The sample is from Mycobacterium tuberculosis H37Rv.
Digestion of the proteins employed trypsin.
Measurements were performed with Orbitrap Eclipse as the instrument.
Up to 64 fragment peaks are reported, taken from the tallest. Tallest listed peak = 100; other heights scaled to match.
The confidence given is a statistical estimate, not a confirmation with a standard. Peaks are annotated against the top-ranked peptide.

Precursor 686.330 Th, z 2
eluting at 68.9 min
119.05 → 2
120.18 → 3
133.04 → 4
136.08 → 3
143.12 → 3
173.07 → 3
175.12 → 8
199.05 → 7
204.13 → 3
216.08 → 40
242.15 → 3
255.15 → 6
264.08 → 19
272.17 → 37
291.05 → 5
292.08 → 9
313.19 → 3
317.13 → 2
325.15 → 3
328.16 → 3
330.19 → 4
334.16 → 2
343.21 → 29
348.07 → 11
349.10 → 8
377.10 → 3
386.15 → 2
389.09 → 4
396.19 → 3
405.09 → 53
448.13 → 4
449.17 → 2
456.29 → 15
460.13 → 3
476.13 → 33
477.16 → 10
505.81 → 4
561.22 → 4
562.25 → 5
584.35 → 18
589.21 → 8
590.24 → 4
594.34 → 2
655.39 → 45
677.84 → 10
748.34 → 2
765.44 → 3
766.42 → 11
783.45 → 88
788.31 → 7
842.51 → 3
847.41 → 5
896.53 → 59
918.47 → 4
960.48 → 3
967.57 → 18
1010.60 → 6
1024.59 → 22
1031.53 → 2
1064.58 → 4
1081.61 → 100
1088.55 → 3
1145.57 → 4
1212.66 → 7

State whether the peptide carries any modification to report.
Yes (cyclised carbamidomethylation on C1 and oxidation on M2).

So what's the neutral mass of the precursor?
It is 1370.645 Da, since (m/z − 1.00728) × 2 gives that value.

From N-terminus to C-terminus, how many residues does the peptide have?
A total of 13 residues.

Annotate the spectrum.
175.12: y1, 272.17: y2, 343.21: y3, 456.29: y4, 584.35: y5, 655.39: y6, 783.45: y7, 896.53: y8, 967.57: y9, 1024.59: y10, 1081.61: y11, 291.05: b2, 348.07: b3, 405.09: b4, 476.13: b5, 589.21: b6, 788.31: b8, 255.15: y2-NH3, 766.42: y7-NH3, 1064.58: y11-NH3, 377.10: a4, 448.13: a5, 561.22: a6, 242.15: internal IQ, 313.19: internal AIQ, 328.16: internal QAQ

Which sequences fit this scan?
C[Pyro-carbamidomethyl]M[Oxidation]GGAIQAQLAPR
Posterior probability: 90%
Runners-up: none

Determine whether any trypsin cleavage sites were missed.
No site was missed.

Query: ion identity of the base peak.
m/z 1081.61 represents y11, namely the last 11 residues (GGAIQAQLAPR), charge 1+.

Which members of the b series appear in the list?
b2, b3, b4, b5, b6 and b8.

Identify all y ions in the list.
y1, y2, y3, y4, y5, y6, y7, y8, y9, y10 and y11.